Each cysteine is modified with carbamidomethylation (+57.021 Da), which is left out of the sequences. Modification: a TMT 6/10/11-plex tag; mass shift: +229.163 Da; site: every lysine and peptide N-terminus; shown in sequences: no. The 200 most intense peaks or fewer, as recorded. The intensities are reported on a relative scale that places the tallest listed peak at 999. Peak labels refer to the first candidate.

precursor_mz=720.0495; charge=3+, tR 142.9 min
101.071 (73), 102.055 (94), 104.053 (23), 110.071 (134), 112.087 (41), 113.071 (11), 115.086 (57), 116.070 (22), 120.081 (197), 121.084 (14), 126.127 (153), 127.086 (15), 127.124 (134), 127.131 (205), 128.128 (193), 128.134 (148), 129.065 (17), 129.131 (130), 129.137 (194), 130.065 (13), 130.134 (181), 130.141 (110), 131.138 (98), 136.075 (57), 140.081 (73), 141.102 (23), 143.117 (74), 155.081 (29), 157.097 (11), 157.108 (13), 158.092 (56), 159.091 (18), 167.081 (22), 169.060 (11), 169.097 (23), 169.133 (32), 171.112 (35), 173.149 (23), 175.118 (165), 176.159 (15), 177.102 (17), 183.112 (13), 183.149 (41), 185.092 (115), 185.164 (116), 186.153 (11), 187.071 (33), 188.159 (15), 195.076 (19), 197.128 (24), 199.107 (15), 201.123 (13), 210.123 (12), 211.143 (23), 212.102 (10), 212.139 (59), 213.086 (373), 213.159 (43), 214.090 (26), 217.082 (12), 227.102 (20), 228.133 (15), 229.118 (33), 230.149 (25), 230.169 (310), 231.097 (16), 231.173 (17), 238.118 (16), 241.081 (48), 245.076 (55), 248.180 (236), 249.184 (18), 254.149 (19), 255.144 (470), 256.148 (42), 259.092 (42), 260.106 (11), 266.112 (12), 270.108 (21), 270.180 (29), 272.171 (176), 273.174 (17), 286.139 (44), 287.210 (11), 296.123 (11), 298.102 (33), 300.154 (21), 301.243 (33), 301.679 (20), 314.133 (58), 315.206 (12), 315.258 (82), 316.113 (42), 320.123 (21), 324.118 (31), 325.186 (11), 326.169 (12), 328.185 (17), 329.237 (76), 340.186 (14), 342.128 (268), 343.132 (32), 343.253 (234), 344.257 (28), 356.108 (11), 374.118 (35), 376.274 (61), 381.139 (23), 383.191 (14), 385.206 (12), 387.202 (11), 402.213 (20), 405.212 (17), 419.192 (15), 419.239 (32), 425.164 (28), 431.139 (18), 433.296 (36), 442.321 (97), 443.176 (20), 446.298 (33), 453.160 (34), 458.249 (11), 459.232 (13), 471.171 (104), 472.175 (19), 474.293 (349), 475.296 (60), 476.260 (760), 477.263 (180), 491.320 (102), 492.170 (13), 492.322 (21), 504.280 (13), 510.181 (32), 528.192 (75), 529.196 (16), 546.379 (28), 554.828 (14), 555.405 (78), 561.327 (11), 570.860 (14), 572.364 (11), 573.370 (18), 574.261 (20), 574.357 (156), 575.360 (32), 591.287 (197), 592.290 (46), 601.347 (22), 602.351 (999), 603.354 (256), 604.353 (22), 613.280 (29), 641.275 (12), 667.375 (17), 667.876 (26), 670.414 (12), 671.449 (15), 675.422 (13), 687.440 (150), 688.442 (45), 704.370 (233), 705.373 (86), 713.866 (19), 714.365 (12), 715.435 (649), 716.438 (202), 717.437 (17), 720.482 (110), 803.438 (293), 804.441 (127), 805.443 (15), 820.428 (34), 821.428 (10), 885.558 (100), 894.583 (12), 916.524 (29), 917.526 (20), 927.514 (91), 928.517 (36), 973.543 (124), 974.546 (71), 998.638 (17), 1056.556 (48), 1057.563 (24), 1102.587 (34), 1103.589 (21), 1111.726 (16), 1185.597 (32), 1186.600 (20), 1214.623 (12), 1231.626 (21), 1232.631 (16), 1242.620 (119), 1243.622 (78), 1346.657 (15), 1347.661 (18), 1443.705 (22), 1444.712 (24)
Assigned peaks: y1 at 175.12, y2 at 272.17, y3 at 419.24, y3^2 at 210.12, y4 at 476.26, y5 at 591.29, y6 at 704.37, y7 at 803.44, y8 at 916.52, y9 at 973.54, y10 at 1102.59, y11 at 1231.63, y12 at 1346.66, y13 at 1443.71, b1 at 343.25, b2 at 474.29, b3 at 602.35, b4 at 715.44, b6 at 927.51, b7 at 1056.56, b8 at 1185.60, b9 at 1242.62, y1-18 at 157.11, y1-17 at 158.09, y2-17 at 255.14, y3-17 at 402.21, y4-18 at 458.25, y4-17 at 459.23, y5-17 at 574.26, a1 at 315.26, a2 at 446.30, a3 at 574.36, a4 at 687.44, a9 at 1214.62, int GI-28 at 143.12, int EG-18 at 169.06, int GI at 171.11, int IP-28 at 183.15, int PD-28 at 185.09, int IV-28 at 185.16, int EG at 187.07, int ID-28 at 201.12, int IP at 211.14, int PD at 213.09, int IV at 213.16, int DE-28 at 217.08, int ID at 229.12, int EE-28 at 231.10, int EE-18 at 241.08, int DE at 245.08, int EE at 259.09, int MQ at 260.11, int GIV at 270.18, int IDG at 286.14, int EEG-18 at 298.10, int EGI at 300.15, int EEG at 316.11, int DGF at 320.12, int PDE-18 at 324.12, int IPD at 326.17, int VID at 328.19, int PDE at 342.13, int DEE-18 at 356.11, int DEE at 374.12, int VIDG at 385.21, int DEEG at 431.14, int PDEE at 471.17, int PDEEG at 528.19, int PDEEGI at 641.28, imm. Q at 101.07, imm. E at 102.06, imm. M at 104.05, imm. R-17 at 112.09, imm. F at 120.08, cleaved tag at 230.17, reporter ion at 126.13, reporter ion at 127.12, reporter ion at 127.13, reporter ion at 128.13, reporter ion at 128.13, reporter ion at 129.13, reporter ion at 129.14, reporter ion at 130.13, reporter ion at 130.14, reporter ion at 131.14, imm. F 13C at 121.08, int PD 13C at 214.09, cleaved tag 13C at 231.17, y2-17 13C at 256.15, y2 13C at 273.17, int PDE 13C at 343.13, b1 13C at 344.26, int PDEE 13C at 472.18, b2 13C at 475.30, y4 13C at 477.26, int PDEEG 13C at 529.20, a3 13C at 575.36, y5 13C at 592.29, b3 13C at 603.35, b3 13C2 at 604.35, a4 13C at 688.44, y6 13C at 705.37, b4 13C at 716.44, b4 13C2 at 717.44, y7 13C at 804.44, y7 13C2 at 805.44, y8 13C at 917.53, b6 13C at 928.52, y9 13C at 974.55, b7 13C at 1057.56, y10 13C at 1103.59, b8 13C at 1186.60, y11 13C at 1232.63, b9 13C at 1243.62, y12 13C at 1347.66, y13 13C at 1444.71
Candidate sequences:
1. LMQIPDEEGIVIDGFPR (confident)
Molecular formula: C94[13C]4H157N22[15N]O29S | Precursor error: -3.5 ppm | Explained intensity: 82% | Protein: Adenylate kinase isoenzyme 5 (Ak5, Q920P5) | Organism: Mus musculus | Precursor neutral mass: 2157.127 Da | Order taken from the database: none

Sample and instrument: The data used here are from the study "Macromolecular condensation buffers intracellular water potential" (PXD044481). The specimen is from Mus musculus. Conditions of this sample: material: primary lung fibroblasts; tmt channels: control, hypoosmotic, hyperosmotic, low temperature, high temperature (duplicates) mixed in one run. The sample was digested using trypsin. Measured on Q Exactive (HCD).